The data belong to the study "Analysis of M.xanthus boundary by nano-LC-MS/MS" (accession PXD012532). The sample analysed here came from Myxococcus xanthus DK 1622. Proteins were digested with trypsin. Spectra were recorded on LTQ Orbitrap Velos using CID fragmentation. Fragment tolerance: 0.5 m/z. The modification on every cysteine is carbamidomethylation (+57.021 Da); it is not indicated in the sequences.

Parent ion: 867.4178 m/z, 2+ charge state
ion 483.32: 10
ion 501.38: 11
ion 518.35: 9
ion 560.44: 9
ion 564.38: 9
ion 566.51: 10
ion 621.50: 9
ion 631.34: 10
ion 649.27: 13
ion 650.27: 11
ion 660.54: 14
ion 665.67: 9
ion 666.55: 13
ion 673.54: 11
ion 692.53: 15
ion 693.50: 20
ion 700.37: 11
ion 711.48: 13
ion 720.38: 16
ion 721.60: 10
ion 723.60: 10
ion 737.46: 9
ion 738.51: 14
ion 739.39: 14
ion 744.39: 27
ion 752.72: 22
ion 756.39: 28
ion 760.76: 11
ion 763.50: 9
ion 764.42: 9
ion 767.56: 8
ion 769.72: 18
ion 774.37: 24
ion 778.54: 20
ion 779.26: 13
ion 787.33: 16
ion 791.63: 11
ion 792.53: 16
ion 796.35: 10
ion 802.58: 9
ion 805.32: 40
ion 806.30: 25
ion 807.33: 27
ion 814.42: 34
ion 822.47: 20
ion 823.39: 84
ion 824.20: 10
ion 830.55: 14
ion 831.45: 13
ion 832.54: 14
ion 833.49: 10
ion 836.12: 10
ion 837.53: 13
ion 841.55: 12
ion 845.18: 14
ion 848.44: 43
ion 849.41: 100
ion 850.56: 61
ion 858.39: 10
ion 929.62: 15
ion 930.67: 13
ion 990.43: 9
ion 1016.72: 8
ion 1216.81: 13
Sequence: KDGTVTAANASSINDGAAA (0.99)
Chemical formula: C69H116N22O30 | Calculated mass: 1732.8228 Da | Mass error: -1.0 ppm | Bonds covered: 7 of 18 | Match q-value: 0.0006 | Order not fixed by the main ion series: K1-V5, T6-A7, N9-A10, N14-A18
Fragment assignments: {"b5-H2O": 483.32, "b5": 501.38, "y6": 518.35, "y7": 631.34, "b7": 673.54, "y8-H2O": 700.37, "b8": 744.39, "y9": 805.32, "y9 isotope": 806.30, "b18^2+": 823.39, "b10": 929.62, "y11": 990.43}